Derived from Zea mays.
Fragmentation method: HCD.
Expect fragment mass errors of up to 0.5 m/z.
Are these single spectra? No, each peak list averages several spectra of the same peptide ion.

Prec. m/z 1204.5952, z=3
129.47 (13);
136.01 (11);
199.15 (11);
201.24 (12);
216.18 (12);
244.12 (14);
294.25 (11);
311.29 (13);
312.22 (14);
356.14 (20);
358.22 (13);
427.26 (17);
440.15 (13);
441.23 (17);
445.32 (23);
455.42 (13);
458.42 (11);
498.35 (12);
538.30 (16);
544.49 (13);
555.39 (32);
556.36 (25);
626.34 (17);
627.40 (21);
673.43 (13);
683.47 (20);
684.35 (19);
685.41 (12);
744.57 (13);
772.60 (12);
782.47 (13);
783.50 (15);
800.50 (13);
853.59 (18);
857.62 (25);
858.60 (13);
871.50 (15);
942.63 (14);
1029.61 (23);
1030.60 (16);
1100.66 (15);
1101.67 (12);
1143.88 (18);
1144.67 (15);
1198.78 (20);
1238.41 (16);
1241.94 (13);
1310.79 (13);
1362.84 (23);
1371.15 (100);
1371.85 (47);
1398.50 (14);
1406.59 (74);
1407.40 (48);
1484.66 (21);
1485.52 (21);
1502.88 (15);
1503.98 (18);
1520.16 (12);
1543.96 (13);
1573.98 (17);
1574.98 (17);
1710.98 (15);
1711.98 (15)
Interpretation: QSLEDAGVAPEEVN[+0.9840]YINAHATSTLAGDLAEVNAIK
Probability: 55%
Also possible: QSLEDAGVAPEEVNYIN[+0.9840]AHATSTLAGDLAEVNAIK - 45%
What each peak is for the first candidate:
- 445.32: y(4)
- 544.49: y(5)
- 673.43: y(6)
- 744.57: y(7)
- 857.62: y(8)
- 1029.61: y(10)
- 1100.66: y(11)
- 1502.88: y(15)
- 1573.98: y(16)
- 1710.98: y(17)
- 1371.15: y(26) 2+
- 1406.59: y(27) 2+
- 1520.16: y(30) 2+
- 216.18: b(2)
- 458.42: b(4)
- 800.50: b(8)
- 871.50: b(9)
- 199.15: b(2)-NH3
- 311.29: b(3)-H2O
- 312.22: b(3)-NH3
- 441.23: b(4)-NH3
- 555.39: b(5)-H2O
- 626.34: b(6)-H2O
- 683.47: b(7)-H2O
- 782.47: b(8)-H2O
- 783.50: b(8)-NH3
- 853.59: b(9)-H2O
- 942.63: b(18)-H2O 2+
- 1198.78: precursor-H2O 3+
- 136.01: immonium Y
- 858.60: y(8) 13C
- 1030.60: y(10) 13C
- 1101.67: y(11) 13C
- 1503.98: y(15) 13C
- 1574.98: y(16) 13C
- 1711.98: y(17) 13C